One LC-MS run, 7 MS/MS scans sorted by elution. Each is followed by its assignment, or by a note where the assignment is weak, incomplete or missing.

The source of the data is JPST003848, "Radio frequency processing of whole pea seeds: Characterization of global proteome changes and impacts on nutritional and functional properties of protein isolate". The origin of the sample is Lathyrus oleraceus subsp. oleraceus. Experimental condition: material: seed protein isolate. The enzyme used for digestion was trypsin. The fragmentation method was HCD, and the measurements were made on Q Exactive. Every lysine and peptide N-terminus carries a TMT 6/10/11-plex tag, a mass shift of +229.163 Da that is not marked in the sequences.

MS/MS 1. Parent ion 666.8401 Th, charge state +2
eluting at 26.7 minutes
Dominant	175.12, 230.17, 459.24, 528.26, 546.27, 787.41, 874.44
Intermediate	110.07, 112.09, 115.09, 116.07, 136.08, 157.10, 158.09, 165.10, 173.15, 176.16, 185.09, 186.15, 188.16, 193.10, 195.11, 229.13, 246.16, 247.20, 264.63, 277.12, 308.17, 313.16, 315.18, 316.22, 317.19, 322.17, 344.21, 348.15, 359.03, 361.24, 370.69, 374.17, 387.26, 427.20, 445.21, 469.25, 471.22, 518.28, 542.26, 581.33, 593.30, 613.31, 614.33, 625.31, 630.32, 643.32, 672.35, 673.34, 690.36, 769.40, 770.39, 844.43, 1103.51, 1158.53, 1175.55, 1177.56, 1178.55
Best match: NDSPPP(+15.99)YAAR, probability 0.70
Assignments:
112.09 imm R-NH3
136.08 imm Y
157.10 internal SP-CO
158.09 y_1-NH3
175.12 y_1
185.09 internal SP
195.11 internal PP
229.13 y_2-NH3
230.17 whole tag
246.16 y_2
277.12 internal P(+15.99)Y
316.22 a_1
317.19 y_3
344.21 b_1
348.15 internal P(+15.99)YA
374.17 internal PP(+15.99)Y
445.21 internal PP(+15.99)YA
459.24 b_2
471.22 internal PPP(+15.99)Y
518.28 a_3
528.26 b_3-H2O
542.26 internal PPP(+15.99)YA
546.27 b_3
593.30 y_5
625.31 b_4-H2O
643.32 b_4
673.34 y_6-NH3
690.36 y_6
770.39 y_7-NH3
787.41 y_7
874.44 y_8

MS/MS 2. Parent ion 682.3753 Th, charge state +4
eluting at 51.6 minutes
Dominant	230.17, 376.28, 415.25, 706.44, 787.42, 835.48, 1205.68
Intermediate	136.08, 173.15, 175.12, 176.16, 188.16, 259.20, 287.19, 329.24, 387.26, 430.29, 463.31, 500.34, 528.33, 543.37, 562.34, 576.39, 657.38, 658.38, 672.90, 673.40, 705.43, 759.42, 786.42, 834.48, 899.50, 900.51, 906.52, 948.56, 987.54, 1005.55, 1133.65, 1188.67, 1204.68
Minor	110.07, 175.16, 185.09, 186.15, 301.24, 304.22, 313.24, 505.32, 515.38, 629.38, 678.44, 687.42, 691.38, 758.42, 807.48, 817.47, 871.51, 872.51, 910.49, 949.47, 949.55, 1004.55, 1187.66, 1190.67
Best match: VTLYEAPSETKVEEEGEK via the M+1 peak, probability 0.99
Molecular formula: C112[13C]12H200N23[15N]3O41
Bonds covered: 11 of 17
Assignments:
136.08 imm Y
230.17 whole tag
301.24 a_1
329.24 b_1
376.28 y_1
430.29 b_2
505.32 y_2
515.38 a_3
543.37 b_3
562.34 y_3
678.44 a_4
687.42 internal ETKV
691.38 y_4
706.44 b_4
807.48 a_5
817.47 b_5-H2O
835.48 b_5
871.51 internal PSETKV
872.51 internal PSETKV iso1
906.52 b_6
910.49 y_12++
949.47 y_6

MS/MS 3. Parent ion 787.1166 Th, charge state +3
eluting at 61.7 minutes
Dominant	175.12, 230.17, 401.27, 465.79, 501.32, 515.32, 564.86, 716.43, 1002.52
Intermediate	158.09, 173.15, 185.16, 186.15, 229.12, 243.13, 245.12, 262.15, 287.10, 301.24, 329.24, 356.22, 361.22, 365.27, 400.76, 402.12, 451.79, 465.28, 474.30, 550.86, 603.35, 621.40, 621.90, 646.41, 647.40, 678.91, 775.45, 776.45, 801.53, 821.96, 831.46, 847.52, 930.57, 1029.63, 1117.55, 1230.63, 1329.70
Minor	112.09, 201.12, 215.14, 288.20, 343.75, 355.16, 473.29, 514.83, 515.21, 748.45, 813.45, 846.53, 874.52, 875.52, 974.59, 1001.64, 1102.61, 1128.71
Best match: VKDEVVLDGNDIELVSR via the M+1 peak, probability 0.99
Molecular formula: C97[13C]8H178N24[15N]2O34
Bonds covered: 15 of 16
Assignments:
112.09 imm R-NH3
158.09 y_1-NH3
175.12 y_1
201.12 internal EV-CO
215.14 internal IE-CO
229.12 internal EV
230.17 whole tag
243.13 internal IE
245.12 y_2-NH3
262.15 y_2
287.10 internal DGN
301.24 a_1
329.24 b_1
343.75 b_2++
356.22 internal IEL
361.22 y_3
401.27 b_3++
402.12 internal DGND
465.79 b_4++
473.29 internal KD
474.30 y_4
515.32 b_5++
564.86 b_6++
603.35 y_5
621.40 b_7++
621.90 b_7++ iso1
678.91 b_8++
716.43 y_6
801.53 b_3
813.45 y_7-H2O
821.96 b_11++
831.46 y_7
930.57 b_4
1001.64 a_5
1002.52 y_9
1029.63 b_5
1117.55 y_10
1128.71 b_6
1230.63 y_11
1329.70 y_12

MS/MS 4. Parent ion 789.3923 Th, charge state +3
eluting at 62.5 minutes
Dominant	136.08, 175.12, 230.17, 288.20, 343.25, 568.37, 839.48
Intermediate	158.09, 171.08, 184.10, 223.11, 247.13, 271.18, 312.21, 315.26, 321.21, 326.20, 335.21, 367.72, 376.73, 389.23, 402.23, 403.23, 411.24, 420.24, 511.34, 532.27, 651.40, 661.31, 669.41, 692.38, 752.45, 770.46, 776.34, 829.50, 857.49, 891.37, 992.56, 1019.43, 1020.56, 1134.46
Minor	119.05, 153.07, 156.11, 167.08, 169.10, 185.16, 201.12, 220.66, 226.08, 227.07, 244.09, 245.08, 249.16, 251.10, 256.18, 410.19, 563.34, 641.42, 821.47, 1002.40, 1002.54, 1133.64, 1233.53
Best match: IPAGTTSYLVN(+0.98)QDDEEDLR, probability 0.50; or LPAGTTSYLVN(+0.98)QDDEEDLR, probability 0.50
These differ only by I and L, which have the same mass.
Assignments under the best match:
136.08 imm Y
158.09 y_1-NH3
169.10 internal PA
175.12 y_1
223.11 internal SY-CO
227.07 internal DE-H2O
230.17 whole tag
244.09 internal N(+0.98)Q
245.08 internal DE
251.10 internal SY
271.18 y_2-NH3
288.20 y_2
315.26 a_1
343.25 b_1
403.23 y_3
511.34 b_3
532.27 y_4
568.37 b_4
641.42 a_5
651.40 b_5-H2O
661.31 y_5
669.41 b_5
752.45 b_6-H2O
770.46 b_6
776.34 y_6
829.50 a_7
839.48 b_7-H2O
857.49 b_7
891.37 y_7
992.56 a_8
1002.40 y_8-NH3
1002.54 b_8-H2O
1019.43 y_8
1020.56 b_8
1133.64 b_9
1134.46 y_9

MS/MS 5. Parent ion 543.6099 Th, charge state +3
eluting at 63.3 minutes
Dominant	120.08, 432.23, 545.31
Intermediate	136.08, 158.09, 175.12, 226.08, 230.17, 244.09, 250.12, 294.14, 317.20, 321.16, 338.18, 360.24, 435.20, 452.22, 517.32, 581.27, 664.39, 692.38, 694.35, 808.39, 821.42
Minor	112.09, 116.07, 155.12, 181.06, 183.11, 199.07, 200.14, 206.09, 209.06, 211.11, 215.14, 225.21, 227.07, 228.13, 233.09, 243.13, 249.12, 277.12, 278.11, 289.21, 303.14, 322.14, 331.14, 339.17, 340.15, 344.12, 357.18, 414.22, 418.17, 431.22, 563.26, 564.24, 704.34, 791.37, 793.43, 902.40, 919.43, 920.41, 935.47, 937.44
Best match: SDLFENLQ(+0.98)NYR, probability 0.99
Molecular formula: C69[13C]4H110N17[15N]O24
Bonds covered: 10 of 10
Assignments:
112.09 imm R-NH3
120.08 imm F
136.08 imm Y
158.09 y_1-NH3
175.12 y_1
200.14 internal NL-CO
215.14 internal LQ(+0.98)-CO
226.08 internal EN-H2O
228.13 internal NL
230.17 whole tag
243.13 internal LQ(+0.98)
244.09 internal EN
249.12 internal FE-CO
250.12 internal NY-CO
277.12 internal FE
278.11 internal NY
289.21 a_1
317.20 b_1
321.16 y_2-NH3
338.18 y_2
339.17 y_5-NH3++
357.18 internal ENL
414.22 b_2-H2O
432.23 b_2
435.20 y_3-NH3
452.22 y_3
517.32 a_3
545.31 b_3
563.26 y_4-H2O
564.24 y_4-NH3
581.27 y_4
664.39 a_4
692.38 b_4
694.35 y_5
791.37 y_6-NH3
793.43 a_5
808.39 y_6
821.42 b_5
919.43 y_7-H2O
920.41 y_7-NH3
935.47 b_6
937.44 y_7

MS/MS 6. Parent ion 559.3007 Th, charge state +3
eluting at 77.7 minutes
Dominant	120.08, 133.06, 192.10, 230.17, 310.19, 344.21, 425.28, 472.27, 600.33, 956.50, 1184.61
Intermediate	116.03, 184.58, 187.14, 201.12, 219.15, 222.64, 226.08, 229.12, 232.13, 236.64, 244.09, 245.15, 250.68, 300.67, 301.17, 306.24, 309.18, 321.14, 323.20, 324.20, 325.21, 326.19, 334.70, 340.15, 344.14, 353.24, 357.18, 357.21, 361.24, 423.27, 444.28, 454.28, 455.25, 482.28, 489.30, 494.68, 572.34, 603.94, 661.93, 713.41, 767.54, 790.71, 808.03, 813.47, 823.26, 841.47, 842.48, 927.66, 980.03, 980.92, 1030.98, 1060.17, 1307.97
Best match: NQQLQDLDLFVN, probability 0.50; or NQQLQDLDIFVN, probability 0.50
These differ only by I and L, which have the same mass.
Assignments under the best match:
116.03 y_1-NH3
120.08 imm F
133.06 y_1
201.12 internal DL-CO
229.12 internal DL
230.17 whole tag
232.13 y_2
244.09 internal QD
344.14 internal DLD
344.21 b_1
357.18 internal LQD
444.28 a_2
455.25 b_2-NH3
472.27 b_2
572.34 a_3
600.33 b_3
713.41 b_4
813.47 a_5
841.47 b_5
956.50 b_6
1184.61 b_8

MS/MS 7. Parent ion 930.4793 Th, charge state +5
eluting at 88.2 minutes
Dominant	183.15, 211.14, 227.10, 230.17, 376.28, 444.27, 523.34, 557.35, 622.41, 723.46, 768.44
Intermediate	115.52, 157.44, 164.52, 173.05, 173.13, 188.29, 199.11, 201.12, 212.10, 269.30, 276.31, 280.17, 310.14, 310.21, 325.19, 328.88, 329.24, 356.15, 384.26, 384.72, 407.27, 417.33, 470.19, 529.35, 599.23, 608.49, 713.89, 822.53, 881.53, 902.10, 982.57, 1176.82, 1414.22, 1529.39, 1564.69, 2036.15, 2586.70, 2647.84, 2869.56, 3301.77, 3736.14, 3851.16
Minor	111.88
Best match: VDIPNITPEENEGDDADDNEKNDTESSIPLVVTVFK via the M+2 peak, probability 0.80
Assignments:
173.13 internal SI-CO
183.15 internal IP-CO
199.11 internal TP
201.12 internal SI
211.14 internal IP
212.10 internal PN
227.10 internal PE
230.17 whole tag
310.21 internal PLV
325.19 internal IPN
329.24 b_1
356.15 internal PEE
376.28 y_1
444.27 b_2
470.19 internal PEEN
523.34 y_2
529.35 a_3
557.35 b_3
599.23 internal PEENE
622.41 y_3
723.46 y_4
768.44 b_5
822.53 y_5
881.53 b_6
982.57 b_7